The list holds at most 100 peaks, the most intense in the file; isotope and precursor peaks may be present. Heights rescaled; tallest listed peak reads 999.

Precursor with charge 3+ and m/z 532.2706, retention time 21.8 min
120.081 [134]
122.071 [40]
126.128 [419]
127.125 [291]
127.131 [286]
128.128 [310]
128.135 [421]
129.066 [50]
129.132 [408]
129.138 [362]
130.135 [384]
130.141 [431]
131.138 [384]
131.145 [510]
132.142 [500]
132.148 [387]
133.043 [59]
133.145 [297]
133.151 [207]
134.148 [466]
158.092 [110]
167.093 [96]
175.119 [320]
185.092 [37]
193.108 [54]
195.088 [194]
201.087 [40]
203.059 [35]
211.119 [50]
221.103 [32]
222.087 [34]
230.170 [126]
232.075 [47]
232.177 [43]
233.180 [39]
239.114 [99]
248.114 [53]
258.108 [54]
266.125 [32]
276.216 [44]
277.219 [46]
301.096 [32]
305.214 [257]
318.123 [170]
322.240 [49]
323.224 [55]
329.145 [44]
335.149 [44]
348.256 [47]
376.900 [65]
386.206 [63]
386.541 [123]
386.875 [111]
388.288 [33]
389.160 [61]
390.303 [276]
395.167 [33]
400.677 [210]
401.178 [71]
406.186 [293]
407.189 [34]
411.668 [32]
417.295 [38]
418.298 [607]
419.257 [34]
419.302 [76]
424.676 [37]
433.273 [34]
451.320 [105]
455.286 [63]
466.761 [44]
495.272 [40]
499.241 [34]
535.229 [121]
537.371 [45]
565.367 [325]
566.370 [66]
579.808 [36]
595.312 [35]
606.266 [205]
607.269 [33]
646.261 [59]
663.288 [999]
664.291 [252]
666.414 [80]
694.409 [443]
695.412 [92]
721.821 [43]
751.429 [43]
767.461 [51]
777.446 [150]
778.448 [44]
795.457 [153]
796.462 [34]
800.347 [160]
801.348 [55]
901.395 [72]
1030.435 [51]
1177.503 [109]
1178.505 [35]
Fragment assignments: 120.08 immonium F; 126.13 tag reporter; 127.13 tag reporter; 127.13 tag reporter; 128.13 tag reporter; 128.14 tag reporter; 129.07 internal-GA; 129.13 tag reporter; 129.14 tag reporter; 130.14 tag reporter; 130.14 tag reporter; 131.14 tag reporter; 131.15 tag reporter; 132.14 tag reporter; 132.15 tag reporter; 133.04 immonium C(cam); 133.15 tag reporter; 133.15 tag reporter; 134.15 tag reporter; 158.09 y1-NH3; 167.09 internal-HG-CO; 175.12 y1; 195.09 internal-HG; 201.09 internal-AE; 211.12 internal-TH-CO; 221.10 internal-TH-H2O; 232.08 internal-AC(+57.02); 239.11 internal-TH; 258.11 internal-GAE; 266.13 internal-HGA; 305.21 intact tag; 318.12 y2-NH3; 329.15 internal-GAEA; 335.15 y2; 389.16 y3-NH3; 390.30 a1; 395.17 internal-HGAE; 400.68 y7 2+; 401.18 y7 2+ isotope; 406.19 y3; 407.19 y3 isotope; 418.30 b1; 419.30 b1 isotope; 466.76 b5 2+; 495.27 b6 2+; 535.23 y4; 537.37 a2; 565.37 b2; 566.37 b2 isotope; 595.31 b8 2+; 606.27 y5; 607.27 y5 isotope; 646.26 y6-NH3; 663.29 y6; 664.29 y6 isotope; 666.41 a3; 694.41 b3; 695.41 b3 isotope; 767.46 a4; 777.45 b4-H2O; 778.45 b4-H2O isotope; 795.46 b4; 796.46 b4 isotope; 800.35 y7; 801.35 y7 isotope; 901.40 y8; 1030.44 y9; 1177.50 y10; 1178.51 y10 isotope
Top candidate: (+304.21)-IFETHGAEAC(+57.02)R
How sure: almost certain, 99%
Modified residues: a TMTpro tag on the N-terminus and carbamidomethylation on C10; Elemental formula: C62[13C]7H108N18[15N]2O21S; Monoisotopic mass: 1593.7894 Da; Mass error: +0.3 ppm; Matched intensity: 89%; Bond coverage: 10 of 10; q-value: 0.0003; Residues whose order the peaks leave open: none

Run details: The sample was sourced from Rattus norvegicus. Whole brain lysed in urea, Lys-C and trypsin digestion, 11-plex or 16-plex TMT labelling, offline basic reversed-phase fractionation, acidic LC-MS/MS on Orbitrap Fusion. Recorded for this sample: material: whole brain. Protein cleavage by trypsin. Spectra from Orbitrap Fusion, fragmentation method HCD.